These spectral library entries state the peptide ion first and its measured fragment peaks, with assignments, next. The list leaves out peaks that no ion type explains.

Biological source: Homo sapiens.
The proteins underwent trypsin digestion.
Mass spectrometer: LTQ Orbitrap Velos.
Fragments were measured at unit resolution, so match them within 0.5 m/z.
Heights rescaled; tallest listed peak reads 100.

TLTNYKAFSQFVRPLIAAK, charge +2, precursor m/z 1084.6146
515.3 29 y5
612.5 48 y6
721.1 27 b6
768.6 73 y7
870.4 28 y15++
927.4 100 y16++
977.7 42 y17++
1011.8 46 b18++
1075.8 27 p-H2O++
1229.4 62 y11
1376.7 36 y12
1400.6 29 b12
1447.6 91 y13
1448.7 77 y13 M+1
1575.8 48 y14
1576.7 33 y14 M+1
Certainty: confident, 99%

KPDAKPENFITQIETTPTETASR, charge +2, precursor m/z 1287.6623
434.0 9 y4
540.4 16 b5
761.2 31 y7
963.5 9 y9
1081.9 19 y19++
1092.3 10 y10
1117.9 79 y20++
1140.8 18 b10
1175.3 100 y21++
1205.4 8 y11
1434.5 16 y13
1435.5 6 y13 M+1
1676.6 8 y15-H2O
Certainty: probable, 85%
Alternatives: PKDAKPENFITQIETTPTETASR (unlikely, 10%)